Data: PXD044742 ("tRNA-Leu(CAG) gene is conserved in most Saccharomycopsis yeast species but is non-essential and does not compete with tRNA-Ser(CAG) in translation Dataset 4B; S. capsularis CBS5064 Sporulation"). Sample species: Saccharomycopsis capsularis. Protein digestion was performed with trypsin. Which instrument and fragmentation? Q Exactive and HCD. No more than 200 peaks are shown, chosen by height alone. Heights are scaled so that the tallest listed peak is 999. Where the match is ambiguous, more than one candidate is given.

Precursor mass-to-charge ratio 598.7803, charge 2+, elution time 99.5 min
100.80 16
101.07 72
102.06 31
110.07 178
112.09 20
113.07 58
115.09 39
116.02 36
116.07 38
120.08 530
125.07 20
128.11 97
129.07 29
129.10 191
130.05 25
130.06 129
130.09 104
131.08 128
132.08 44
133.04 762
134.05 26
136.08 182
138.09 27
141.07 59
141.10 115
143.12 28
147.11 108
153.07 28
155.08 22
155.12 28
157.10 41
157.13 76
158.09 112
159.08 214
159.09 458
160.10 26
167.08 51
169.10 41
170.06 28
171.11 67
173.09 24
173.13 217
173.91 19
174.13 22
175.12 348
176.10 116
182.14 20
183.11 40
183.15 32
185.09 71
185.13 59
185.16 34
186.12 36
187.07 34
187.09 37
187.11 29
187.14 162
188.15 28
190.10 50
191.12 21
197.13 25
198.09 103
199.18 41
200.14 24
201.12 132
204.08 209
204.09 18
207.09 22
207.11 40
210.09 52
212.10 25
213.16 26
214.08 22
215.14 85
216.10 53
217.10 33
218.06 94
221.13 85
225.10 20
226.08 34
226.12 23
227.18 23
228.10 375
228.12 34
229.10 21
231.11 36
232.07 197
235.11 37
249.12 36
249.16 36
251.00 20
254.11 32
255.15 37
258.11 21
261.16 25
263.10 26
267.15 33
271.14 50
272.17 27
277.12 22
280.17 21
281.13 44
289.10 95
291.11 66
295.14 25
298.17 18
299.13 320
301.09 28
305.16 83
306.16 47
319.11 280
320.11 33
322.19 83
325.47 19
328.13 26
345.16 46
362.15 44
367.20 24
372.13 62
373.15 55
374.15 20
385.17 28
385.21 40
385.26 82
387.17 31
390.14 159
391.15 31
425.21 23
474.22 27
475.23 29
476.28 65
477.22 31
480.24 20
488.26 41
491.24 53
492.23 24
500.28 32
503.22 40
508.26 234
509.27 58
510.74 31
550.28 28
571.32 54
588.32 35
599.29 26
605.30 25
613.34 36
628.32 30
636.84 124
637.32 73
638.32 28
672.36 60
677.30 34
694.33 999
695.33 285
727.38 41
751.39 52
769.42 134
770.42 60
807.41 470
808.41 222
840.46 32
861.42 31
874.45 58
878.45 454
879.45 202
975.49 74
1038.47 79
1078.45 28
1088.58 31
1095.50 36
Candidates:
#1 TGC(cam)AIGEWFR	very strong
Error: +1.4 ppm | Matched intensity: 54% | Protein: ATP synthase subunit alpha (DASC09_000490, A0AAV5QDC8) | Order not shown by the fragments: G6-E7
Marked peaks: immonium E = 102.06, immonium R-NH3 = 112.09, immonium F = 120.08, a2 = 131.08, immonium C(cam) = 133.04, immonium C(cam) 13C = 134.05, b2-H2O = 141.07, internal IG-CO = 143.12, internal AI-CO = 157.13, y1-NH3 = 158.09, b2 = 159.08, immonium W = 159.09, immonium W 13C = 160.10, internal IG = 171.11, y1 = 175.12, internal AI = 185.13, internal GE = 187.07, internal C(cam)A-CO = 204.08, internal GC(cam) = 218.06, internal C(cam)A = 232.07, internal GC(cam)A = 289.10, a3 = 291.11, b3-H2O = 301.09, y2-NH3 = 305.16, b3 = 319.11, b3 13C = 320.11, y2 = 322.19, internal C(cam)AI = 345.16, a4 = 362.15, b4-H2O = 372.13, internal GEW = 373.15, b4 = 390.14, b4 13C = 391.15, y3-NH3 = 491.24, b5 = 503.22, y3 = 508.26, y3 13C = 509.27, y8-H2O(2+) = 510.74, y5-NH3 = 677.30, y5 = 694.33, y5 13C = 695.33, y6 = 807.41, y6 13C = 808.41, y7-NH3 = 861.42, y7 = 878.45, y7 13C = 879.45, y8 = 1038.47, y9 = 1095.50